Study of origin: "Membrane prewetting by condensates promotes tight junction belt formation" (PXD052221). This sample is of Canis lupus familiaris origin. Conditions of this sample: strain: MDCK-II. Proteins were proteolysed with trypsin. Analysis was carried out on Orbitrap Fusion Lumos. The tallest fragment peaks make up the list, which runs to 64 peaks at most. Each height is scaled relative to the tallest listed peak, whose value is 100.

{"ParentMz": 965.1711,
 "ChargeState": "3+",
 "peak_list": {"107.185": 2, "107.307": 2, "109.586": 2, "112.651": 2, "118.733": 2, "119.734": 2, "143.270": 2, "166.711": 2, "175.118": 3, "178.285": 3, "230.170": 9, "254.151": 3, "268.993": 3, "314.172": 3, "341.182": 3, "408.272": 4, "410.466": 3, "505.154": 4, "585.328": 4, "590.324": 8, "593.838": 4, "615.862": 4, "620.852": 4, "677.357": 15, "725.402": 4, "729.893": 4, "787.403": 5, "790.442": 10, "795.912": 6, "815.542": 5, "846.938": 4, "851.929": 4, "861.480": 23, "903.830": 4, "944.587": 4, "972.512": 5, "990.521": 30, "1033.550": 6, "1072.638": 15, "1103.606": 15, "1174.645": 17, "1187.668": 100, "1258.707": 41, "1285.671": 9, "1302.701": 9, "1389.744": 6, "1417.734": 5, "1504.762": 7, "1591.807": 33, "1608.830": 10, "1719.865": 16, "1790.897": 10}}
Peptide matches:
1. (+229.16)-K(+229.16)VEEQDAMSDQALEALSASLGSR (0.99)
Mods: a TMT 6/10/11-plex tag on the N-terminus and a TMT 6/10/11-plex tag on K1; Precursor mass error: +0.4 ppm; Explained intensity: 85%; Source protein: Calpastatin (CAST, A0A8C0N720); Residues: 369-391; Species: Canis lupus; Observed mass: 2892.491 Da; Residues the ladder does not order: K1-E3, A18-S22
Labelled peaks:
b6: 1187.668
b7: 1258.707
b10: 1591.807
y10: 990.521
y9: 861.480
y12: 1174.645
b11: 1719.865
b5: 1072.638
y11: 1103.606
y7: 677.357
b12: 1790.897
y8: 790.442
y13: 1302.701
y13-NH3: 1285.671
tag ion: 230.170
y6: 590.324
y15: 1504.762
b8: 1389.744
y10-H2O: 972.512
b3: 815.542
y14: 1417.734
b10-H2O^2: 787.403
b11-NH3^2: 851.929
b4: 944.587
b9-H2O^2: 729.893
b3^2: 408.272
b6-H2O^2: 585.328
b7-H2O^2: 620.852
y1: 175.118
internal ALE: 314.172